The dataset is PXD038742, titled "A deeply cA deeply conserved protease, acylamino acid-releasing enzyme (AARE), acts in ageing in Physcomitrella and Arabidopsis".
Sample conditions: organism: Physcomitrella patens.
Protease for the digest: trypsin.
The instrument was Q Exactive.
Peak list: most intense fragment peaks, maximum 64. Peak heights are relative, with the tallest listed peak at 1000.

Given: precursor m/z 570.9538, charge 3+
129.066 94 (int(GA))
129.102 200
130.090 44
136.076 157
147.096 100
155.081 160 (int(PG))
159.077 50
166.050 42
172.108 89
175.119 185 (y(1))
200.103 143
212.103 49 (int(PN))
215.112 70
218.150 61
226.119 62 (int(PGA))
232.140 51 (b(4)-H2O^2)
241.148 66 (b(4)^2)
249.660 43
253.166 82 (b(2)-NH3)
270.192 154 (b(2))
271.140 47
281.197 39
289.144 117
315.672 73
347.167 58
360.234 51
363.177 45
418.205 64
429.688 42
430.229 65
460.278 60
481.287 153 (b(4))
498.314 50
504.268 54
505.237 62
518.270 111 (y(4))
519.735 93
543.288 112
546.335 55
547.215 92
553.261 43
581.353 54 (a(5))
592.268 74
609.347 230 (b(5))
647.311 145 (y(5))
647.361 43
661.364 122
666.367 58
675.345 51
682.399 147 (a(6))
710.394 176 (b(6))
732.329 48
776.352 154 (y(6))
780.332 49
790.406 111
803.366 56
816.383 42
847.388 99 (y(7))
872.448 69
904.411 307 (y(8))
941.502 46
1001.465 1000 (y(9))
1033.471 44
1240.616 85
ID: RLPNQTPGAEEQQSR (0.99)
Mods: none; Elemental formula: C69H115N25O26; Calculated monoisotopic mass: 1709.8445 Da; Mass error: -2.9 ppm; Share of listed intensity explained: 53%; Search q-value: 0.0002; From protein: Uncharacterized protein (LOC112278411, A9S7P3); Location: 280-294; Measured neutral mass: 1709.840 Da; Order not shown by the fragments: R1-L2, P3-N4, Q12-S14